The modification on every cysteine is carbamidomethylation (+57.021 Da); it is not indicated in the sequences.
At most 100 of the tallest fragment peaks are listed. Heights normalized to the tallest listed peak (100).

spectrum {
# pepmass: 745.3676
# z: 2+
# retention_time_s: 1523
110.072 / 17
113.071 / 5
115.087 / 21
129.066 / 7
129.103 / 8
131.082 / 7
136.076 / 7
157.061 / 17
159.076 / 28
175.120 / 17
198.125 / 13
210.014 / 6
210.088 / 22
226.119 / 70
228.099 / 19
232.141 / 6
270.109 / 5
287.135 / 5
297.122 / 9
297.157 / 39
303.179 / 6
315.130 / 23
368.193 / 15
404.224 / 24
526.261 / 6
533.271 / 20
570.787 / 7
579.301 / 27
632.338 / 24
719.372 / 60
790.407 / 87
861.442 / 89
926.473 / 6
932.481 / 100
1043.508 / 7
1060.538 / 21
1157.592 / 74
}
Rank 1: ASSSPQAAASVETAGR (prob. 0.99)
Modifications: none; Theoretical neutral mass: 1488.7168 Da; Matched intensity: 86%; Cleavages seen: 13 of 15; Neutral mass: 1488.721 Da; Order not fixed by the main ion series: A1-S2
Assigned peaks: 129.066 -> int(AG), 131.082 -> a2, 159.076 -> b2, 175.120 -> y1, 198.125 -> int(PQ-CO), 226.119 -> int(PQ), 228.099 -> b3-H2O, 232.141 -> y2, 297.157 -> int(PQA), 303.179 -> y3, 315.130 -> b4-H2O, 368.193 -> int(PQAA), 404.224 -> y4, 526.261 -> int(PQAAAS), 533.271 -> y5, 570.787 -> y12-NH3 2+, 579.301 -> y12 2+, 632.338 -> y6, 719.372 -> y7, 790.407 -> y8, 861.442 -> y9, 932.481 -> y10, 1043.508 -> y11-NH3, 1060.538 -> y11, 1157.592 -> y12

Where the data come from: The sample comes from Toxoplasma gondii RH. Recorded for this sample: strain: RH; material: tachyzoites (purified from human foreskin fibroblasts); treatment: biotin 160 µM; time: 18 h; medium: D10 medium on human foreskin fibroblasts; extract: streptavidin pull-down of biotinylated proteins, on-bead trypsin digest. Digest: trypsin. Spectrometer: Q Exactive.